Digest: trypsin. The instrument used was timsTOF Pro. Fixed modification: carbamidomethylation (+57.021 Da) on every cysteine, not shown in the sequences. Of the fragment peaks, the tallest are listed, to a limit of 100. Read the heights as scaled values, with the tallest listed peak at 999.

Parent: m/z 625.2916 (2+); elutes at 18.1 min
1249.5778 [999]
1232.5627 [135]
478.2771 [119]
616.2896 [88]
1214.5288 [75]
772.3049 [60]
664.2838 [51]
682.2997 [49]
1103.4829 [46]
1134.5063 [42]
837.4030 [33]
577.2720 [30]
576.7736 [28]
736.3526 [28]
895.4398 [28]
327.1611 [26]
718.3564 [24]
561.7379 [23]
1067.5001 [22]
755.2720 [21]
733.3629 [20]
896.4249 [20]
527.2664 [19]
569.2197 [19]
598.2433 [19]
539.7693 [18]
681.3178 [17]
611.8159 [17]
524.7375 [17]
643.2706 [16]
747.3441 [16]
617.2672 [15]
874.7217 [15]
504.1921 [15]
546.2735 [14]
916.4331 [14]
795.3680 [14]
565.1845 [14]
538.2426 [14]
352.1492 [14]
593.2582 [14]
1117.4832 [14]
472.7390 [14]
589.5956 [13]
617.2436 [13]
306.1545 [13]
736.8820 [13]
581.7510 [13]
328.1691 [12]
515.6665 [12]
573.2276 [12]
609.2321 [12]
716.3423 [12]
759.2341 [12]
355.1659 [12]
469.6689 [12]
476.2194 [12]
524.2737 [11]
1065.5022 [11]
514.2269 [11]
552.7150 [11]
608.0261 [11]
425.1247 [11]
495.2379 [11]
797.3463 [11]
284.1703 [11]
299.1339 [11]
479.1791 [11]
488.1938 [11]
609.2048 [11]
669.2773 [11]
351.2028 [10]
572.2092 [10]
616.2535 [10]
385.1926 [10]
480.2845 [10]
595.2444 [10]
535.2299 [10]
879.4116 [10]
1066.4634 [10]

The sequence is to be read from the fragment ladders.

Neutral precursor mass: 1248.569 Da, from m/z 625.2916 at charge 2+.

Take water plus a proton (19.018) as the start and read the y series from the C-terminus:
y2 284.1703: +265.1525 = possibly H + K
y4 478.2771: +194.1068 = possibly P + P
y6 736.3526: +258.0755 = possibly E + E
y7 837.4030: +101.0504 = T
y9 1065.5022: +228.0992 = possibly D + L/I, or E + V, or M + P, or N + N
Step from the final y ion to the whole peptide (MH+): 184.07 = possibly P + S

Here is the b series, read from the N-terminus and starting from a proton (1.007):
b? 299.1339: +298.1266 = a stretch of undetermined residues
b? 514.2269: +215.0930 = possibly N + T, or Q + S
b? 643.2706: +129.0437 = E
b? 772.3049: +129.0343 = E
b? 1103.4829: +331.1780 = a stretch of undetermined residues
Last b ion to whole peptide (MH+, less water): 128.08 = K

Given the precursor mass, the b ion at 299.1339 and the y ion at 1065.5022 break bonds that are 114.05 apart: N
Given the precursor mass, the b ion at 299.1339 and the y ion at 837.4030 break bonds that are 114.05 apart: N
Given the precursor mass, the b ion at 1103.4829 and the y ion at 284.1703 break bonds that are 137.07 apart: H

So far the sequence reads [184.07 Da]NNTEE[194.1068 Da]HK, with masses in place of the unread parts.

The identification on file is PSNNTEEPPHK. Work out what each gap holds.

184.07 Da is PS, whose residues add up to 184.085.
194.1068 Da is PP, whose residues add up to 194.106.
The whole peptide comes to 1248.573 Da, against 1248.569 measured.

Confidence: 99%
Labelled peaks:
284.1703  y(2)+
478.2771  y(4)+
736.3526  y(6)+
837.4030  y(7)+
1065.5022  y(9)+
576.7736  y(10)++
299.1339  b(3)+
514.2269  b(5)+
643.2706  b(6)+
772.3049  b(7)+
1103.4829  b(10)+
718.3564  y(6)-H2O+
524.7375  y(9)-NH3++
1134.5063  y(10)-H2O+
755.2720  b(7)-NH3+
616.2896  precursor-H2O++
1249.5778  precursor+
577.2720  y(10)++ iso1